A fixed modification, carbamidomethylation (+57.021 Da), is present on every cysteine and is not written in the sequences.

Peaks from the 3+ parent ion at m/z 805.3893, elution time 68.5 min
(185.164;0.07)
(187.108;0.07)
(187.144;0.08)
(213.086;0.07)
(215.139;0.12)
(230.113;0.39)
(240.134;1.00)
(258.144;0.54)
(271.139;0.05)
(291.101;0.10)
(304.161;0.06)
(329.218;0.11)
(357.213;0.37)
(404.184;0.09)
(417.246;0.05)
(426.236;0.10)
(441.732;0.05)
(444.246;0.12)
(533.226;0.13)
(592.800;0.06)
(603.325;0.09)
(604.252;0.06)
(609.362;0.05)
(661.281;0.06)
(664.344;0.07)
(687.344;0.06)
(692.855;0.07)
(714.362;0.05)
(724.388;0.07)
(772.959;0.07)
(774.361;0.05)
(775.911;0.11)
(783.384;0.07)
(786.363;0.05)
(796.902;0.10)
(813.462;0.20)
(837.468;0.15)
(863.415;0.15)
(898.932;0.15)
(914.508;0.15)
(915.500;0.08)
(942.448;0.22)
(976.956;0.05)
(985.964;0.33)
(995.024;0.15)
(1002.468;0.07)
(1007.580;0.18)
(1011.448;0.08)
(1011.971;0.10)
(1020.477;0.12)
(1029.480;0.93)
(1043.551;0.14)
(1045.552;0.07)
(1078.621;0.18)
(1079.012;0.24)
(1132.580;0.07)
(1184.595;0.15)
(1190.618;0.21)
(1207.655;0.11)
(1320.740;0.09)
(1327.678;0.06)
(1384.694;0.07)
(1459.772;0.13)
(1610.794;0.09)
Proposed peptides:
1. [+43.0058]-TLVSSSADPEGHFETPIWIER, firm, 99%
Formula: C107H160N28O36 | Theoretical neutral mass: 2413.1550 Da | Precursor mass error: -3.7 ppm | Matched intensity: 64% | From protein: Neutral alpha-glucosidase AB (GANAB, Q14697) | Protein positions: 871-891 | Measured neutral mass: 2413.146 Da | Residues the ladder does not order: T1-L2, P9-E10, P16-I17, E20-R21
What each peak is:
187.11,internal VS
213.09,internal DP
240.13,b2-H2O
258.14,b2
304.16,y2
329.22,a3
357.21,b3
417.25,y3
426.24,b4-H2O
444.25,b4
603.33,y4
664.34,y10++
692.86,y11++
786.36,b8-H2O
796.90,y13-H2O++
813.46,y6
863.42,y14++
898.93,y15++
914.51,y7
942.45,y16++
976.96,y17-H2O++
985.96,y17++
1020.48,y18-H2O++
1029.48,y18++
1043.55,y8
1079.01,y19++
1190.62,y9
1327.68,y10
1384.69,y11
1610.79,y13

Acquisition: Species sampled: Homo sapiens. Precursor fragmentation: HCD.